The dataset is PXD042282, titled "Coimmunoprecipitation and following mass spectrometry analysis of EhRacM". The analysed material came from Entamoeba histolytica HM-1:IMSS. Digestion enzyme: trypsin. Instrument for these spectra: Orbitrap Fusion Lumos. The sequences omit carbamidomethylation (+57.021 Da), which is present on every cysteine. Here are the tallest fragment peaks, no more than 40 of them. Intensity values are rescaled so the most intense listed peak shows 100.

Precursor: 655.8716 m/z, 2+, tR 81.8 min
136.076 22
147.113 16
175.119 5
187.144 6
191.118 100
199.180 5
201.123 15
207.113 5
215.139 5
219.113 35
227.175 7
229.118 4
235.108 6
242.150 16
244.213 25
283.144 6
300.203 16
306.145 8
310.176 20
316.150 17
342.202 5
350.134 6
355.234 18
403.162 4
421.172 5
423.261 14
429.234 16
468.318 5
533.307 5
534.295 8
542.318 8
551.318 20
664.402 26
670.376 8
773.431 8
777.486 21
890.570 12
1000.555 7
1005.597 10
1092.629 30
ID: AFSDLLIQIYK
Confidence in the match: 99%
PTMs: none
Molecular formula: C63H99N13O17
Intensity explained: 84%
Neutral mass: 1309.729 Da
Residues the ladder does not order: A1-F2
Peak assignments: 136.076 imm(Y) | 147.113 y1 | 191.118 a2 | 199.180 internal-LL-CO | 201.123 internal-DL-CO | 207.113 internal-FS-CO | 219.113 b2 | 227.175 internal-LL | 229.118 internal-DL | 235.108 internal-FS | 242.150 internal-IQ | 306.145 b3 | 310.176 y2 | 316.150 internal-SDL | 342.202 internal-DLL | 350.134 internal-FSD | 355.234 internal-LIQ | 403.162 b4-H2O | 421.172 b4 | 423.261 y3 | 429.234 internal-SDLL | 468.318 internal-LLIQ | 533.307 y4-H2O | 534.295 y4-NH3 | 551.318 y4 | 664.402 y5 | 777.486 y6 | 890.570 y7 | 1005.597 y8 | 1092.629 y9